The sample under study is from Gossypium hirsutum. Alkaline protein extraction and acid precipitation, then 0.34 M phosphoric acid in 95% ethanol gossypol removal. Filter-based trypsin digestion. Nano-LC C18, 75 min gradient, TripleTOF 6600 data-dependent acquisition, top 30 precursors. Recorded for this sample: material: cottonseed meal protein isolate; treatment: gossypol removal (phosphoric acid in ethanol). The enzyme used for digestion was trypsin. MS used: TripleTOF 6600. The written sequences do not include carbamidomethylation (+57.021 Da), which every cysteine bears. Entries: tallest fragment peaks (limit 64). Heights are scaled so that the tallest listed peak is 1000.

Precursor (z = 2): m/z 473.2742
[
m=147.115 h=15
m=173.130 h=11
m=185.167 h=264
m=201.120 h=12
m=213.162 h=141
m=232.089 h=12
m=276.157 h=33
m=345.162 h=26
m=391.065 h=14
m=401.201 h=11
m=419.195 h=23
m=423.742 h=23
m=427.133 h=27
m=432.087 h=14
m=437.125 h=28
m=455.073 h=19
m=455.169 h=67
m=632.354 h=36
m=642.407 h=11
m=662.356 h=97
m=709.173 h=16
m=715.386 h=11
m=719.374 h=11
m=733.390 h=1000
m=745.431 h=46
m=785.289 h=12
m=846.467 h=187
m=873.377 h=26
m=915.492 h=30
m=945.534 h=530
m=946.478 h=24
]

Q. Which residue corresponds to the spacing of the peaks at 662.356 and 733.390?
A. Gap: 71.034 | Match: alanine (A) | Residue mass: 71.037

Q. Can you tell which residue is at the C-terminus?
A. It is lysine (K).

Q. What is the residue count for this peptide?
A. Residues: 8.

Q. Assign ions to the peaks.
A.
147.115,y1 +K
276.157,y2 +E
662.356,y5 +CLI
733.390,y6 +A
846.467,y7 +I
423.742,y7^2+
213.162,b2 +VI
715.386,y6-H2O
185.167,a2
345.162,int. IAC

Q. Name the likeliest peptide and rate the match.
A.
1. VIACLIEK (confidence 98%)

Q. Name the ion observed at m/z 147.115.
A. For m/z 147.115, the assignment is y1: the last residue (K), charge 1+.